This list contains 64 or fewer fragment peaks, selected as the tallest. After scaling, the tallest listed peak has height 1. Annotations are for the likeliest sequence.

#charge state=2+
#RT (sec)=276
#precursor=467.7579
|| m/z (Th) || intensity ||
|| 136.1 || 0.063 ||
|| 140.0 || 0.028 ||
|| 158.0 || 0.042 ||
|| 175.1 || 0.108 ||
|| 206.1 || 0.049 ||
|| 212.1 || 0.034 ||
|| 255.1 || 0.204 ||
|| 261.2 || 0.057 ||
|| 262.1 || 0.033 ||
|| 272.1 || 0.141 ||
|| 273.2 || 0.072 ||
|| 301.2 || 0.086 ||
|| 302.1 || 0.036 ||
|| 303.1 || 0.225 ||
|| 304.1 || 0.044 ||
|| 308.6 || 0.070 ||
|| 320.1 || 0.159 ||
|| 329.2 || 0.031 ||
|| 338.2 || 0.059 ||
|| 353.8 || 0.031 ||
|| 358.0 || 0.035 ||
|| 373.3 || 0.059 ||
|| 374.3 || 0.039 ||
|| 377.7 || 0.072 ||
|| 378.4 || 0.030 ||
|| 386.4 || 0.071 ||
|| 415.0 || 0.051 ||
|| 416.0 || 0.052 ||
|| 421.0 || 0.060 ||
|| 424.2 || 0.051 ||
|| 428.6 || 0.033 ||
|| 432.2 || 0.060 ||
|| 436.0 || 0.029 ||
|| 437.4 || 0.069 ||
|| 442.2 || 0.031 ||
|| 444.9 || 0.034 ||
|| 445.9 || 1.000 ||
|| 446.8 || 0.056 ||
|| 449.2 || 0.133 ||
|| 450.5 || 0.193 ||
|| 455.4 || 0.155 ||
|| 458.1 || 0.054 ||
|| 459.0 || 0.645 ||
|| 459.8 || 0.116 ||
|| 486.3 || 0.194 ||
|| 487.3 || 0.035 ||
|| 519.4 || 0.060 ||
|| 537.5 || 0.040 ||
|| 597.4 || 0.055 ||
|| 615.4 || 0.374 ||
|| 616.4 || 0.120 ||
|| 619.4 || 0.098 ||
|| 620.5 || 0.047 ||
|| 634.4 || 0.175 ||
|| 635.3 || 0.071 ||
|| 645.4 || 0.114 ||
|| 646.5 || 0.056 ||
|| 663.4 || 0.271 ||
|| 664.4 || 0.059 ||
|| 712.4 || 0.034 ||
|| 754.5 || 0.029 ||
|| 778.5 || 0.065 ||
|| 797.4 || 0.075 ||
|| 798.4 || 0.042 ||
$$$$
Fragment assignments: y(1) = 175.1; y(2) = 272.1; y(3) = 373.3; y(4) = 486.3; y(5) = 615.4; b(2) = 320.1; b(3) = 449.2; b(5) = 663.4; y(2)-NH3 = 255.1; y(5)-H2O = 597.4; y(6)-NH3 = 754.5; b(2)-NH3 = 303.1; b(3)-NH3 = 432.2; b(5)-H2O = 645.4; p-H2O++ = 459.0; y(4) isotope = 487.3; y(5) isotope = 616.4; b(5)-H2O isotope = 646.5; b(5) isotope = 664.4
Leading candidate: YRELTPR
Reliability: firm
Modifications: none | Theoretical neutral mass: 933.5032 Da | Precursor error: -2.1 ppm | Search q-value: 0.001 | Source protein: tRNA pseudouridine synthase A, putative (Tb10.70.0780, Q38AZ7) | Organism: Trypanosoma brucei | Measured neutral mass: 933.501 Da | Stretches of unproven order: Y1-R2

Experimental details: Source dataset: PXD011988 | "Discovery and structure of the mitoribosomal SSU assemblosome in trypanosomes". Sample: Trypanosoma brucei brucei TREU927. Protease: trypsin. Which instrument? LTQ Orbitrap Elite. Fragment m/z values are accurate only to about 0.5.